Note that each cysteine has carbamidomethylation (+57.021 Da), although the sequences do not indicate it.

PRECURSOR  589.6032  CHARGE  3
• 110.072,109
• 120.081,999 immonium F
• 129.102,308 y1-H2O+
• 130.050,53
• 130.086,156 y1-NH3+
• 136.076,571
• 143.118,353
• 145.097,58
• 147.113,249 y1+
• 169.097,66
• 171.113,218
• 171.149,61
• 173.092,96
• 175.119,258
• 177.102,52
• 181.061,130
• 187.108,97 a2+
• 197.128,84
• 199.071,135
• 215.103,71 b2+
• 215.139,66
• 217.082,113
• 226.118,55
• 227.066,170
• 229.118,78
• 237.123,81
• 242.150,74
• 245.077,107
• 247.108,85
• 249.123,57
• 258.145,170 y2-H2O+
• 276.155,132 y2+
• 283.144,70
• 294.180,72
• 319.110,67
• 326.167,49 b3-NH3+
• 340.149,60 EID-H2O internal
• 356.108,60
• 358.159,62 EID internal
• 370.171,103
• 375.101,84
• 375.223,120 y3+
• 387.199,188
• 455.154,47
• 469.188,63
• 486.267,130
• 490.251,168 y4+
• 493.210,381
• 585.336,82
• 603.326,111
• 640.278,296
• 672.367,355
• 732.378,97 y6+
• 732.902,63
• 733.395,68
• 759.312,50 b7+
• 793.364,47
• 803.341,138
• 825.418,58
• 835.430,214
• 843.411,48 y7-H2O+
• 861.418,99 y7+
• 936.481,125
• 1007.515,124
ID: VDKDEDGFEEIDVEK - very high, 99%
PTMs: none
Elemental formula: C75H115N17O32
Matched intensity: 33%
Bond coverage: 8 of 14
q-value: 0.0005
Precursor neutral mass: 1765.788 Da

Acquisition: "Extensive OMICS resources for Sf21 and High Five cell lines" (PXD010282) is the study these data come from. Organisms in this study: Spodoptera frugiperda and Trichoplusia ni. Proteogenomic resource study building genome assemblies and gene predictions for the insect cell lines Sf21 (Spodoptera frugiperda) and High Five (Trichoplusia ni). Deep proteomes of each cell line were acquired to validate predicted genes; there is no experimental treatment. Recorded for this sample: strain: Sf21; material: cells; extract: tryptic peptides, high pH reversed-phase prefractionated; method: MaxQuant Andromeda peak list, HCD FTMS. The digesting enzyme was trypsin. These are deconvoluted peaks, so an ion of higher charge, the precursor included, can appear at its 1+ m/z.